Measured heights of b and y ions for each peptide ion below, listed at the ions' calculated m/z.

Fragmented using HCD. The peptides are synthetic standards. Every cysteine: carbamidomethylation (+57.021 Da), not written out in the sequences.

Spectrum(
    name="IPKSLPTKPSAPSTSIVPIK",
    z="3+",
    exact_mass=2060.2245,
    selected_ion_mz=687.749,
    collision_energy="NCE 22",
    msms=[(147.113, 11, "y1+"), (211.144, 23, "b2+"), (339.239, 41, "b3+"), (357.250, 64, "y3+"), (426.271, 11, "b4+"), (433.279, 14, "b8++"), (456.318, 9, "y4+"), (471.287, 43, "y9++"), (481.805, 7, "b9++"), (539.355, 50, "b5+"), (560.840, 75, "b11++"), (598.848, 84, "y12++"), (609.366, 7, "b12++"), (656.434, 9, "y6+"), (703.406, 9, "b14++"), (737.456, 14, "b7+"), (746.922, 7, "b15++"), (761.946, 100, "y15++"), (803.464, 7, "b16++"), (818.488, 14, "y16++"), (844.514, 9, "y8+"), (852.998, 55, "b17++"), (862.004, 80, "y17++"), (865.551, 34, "b8+"), (901.525, 7, "b18++"), (926.051, 45, "y18++"), (941.567, 68, "y9+"), (958.067, 11, "b19++"), (974.578, 16, "y19++"), (1012.604, 9, "y10+"), (1099.636, 7, "y11+"), (1120.672, 14, "b11+"), (1196.688, 32, "y12+")]
)

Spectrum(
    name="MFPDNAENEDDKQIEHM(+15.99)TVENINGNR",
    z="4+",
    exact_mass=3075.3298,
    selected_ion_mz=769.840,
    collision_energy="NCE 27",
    msms=[(175.119, 5, "y1+"), (279.116, 25, "b2+"), (346.183, 6, "y3+"), (460.226, 11, "y4+"), (573.310, 3, "y5+"), (638.643, 5, "y16+++"), (650.807, 5, "y11++"), (687.353, 8, "y6+"), (758.013, 2, "y19+++"), (801.028, 2, "y20+++"), (816.396, 15, "y7+"), (824.707, 3, "y21+++"), (835.899, 3, "y14++"), (862.721, 11, "y22+++"), (899.947, 2, "y15++"), (901.063, 8, "y23+++"), (915.464, 5, "y8+"), (933.414, 100, "y24+++"), (957.460, 6, "y16++"), (982.437, 8, "y25+++"), (1014.974, 6, "y17++"), (1016.512, 9, "y9+"), (1136.517, 3, "y19++"), (1201.038, 3, "y20++")]
)

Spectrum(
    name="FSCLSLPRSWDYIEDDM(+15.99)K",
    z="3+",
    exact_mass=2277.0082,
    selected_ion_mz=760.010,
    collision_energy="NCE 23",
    msms=[(235.108, 20, "b2+"), (294.148, 10, "y2+"), (395.138, 24, "b3+"), (409.175, 5, "y3+"), (481.250, 1, "b8++"), (508.222, 15, "b4+"), (524.202, 3, "y4+"), (595.254, 8, "b5+"), (617.805, 1, "b10++"), (653.245, 8, "y5+"), (675.319, 5, "b11++"), (708.339, 6, "b6+"), (756.851, 3, "b12++"), (766.329, 6, "y6+"), (785.846, 61, "y12++"), (813.393, 2, "b13++"), (842.388, 25, "y13++"), (877.914, 2, "b14++"), (885.904, 100, "y14++"), (929.392, 6, "y7+"), (942.446, 48, "y15++"), (1022.461, 37, "y16++"), (1044.419, 4, "y8+"), (1065.977, 17, "y17++"), (1066.459, 21, "b17++")]
)

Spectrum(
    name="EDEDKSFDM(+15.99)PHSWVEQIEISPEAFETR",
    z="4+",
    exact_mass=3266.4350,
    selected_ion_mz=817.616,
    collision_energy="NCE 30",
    msms=[(175.119, 12, "y1+"), (245.077, 2, "b2+"), (276.167, 14, "y2+"), (374.119, 3, "b3+"), (405.209, 2, "y3+"), (425.209, 38, "y7++"), (468.725, 11, "y8++"), (552.278, 12, "y4+"), (616.918, 2, "b15+++"), (617.241, 6, "b5+"), (623.315, 26, "y5+"), (752.357, 19, "y6+"), (810.817, 5, "b13++"), (849.410, 100, "y7+"), (860.351, 13, "b14++"), (924.873, 21, "b15++"), (936.442, 56, "y8+"), (966.369, 6, "b8+"), (988.902, 42, "b16++"), (1045.444, 9, "b17++"), (1049.526, 27, "y9+"), (1109.965, 12, "b18++"), (1178.569, 11, "y10+")]
)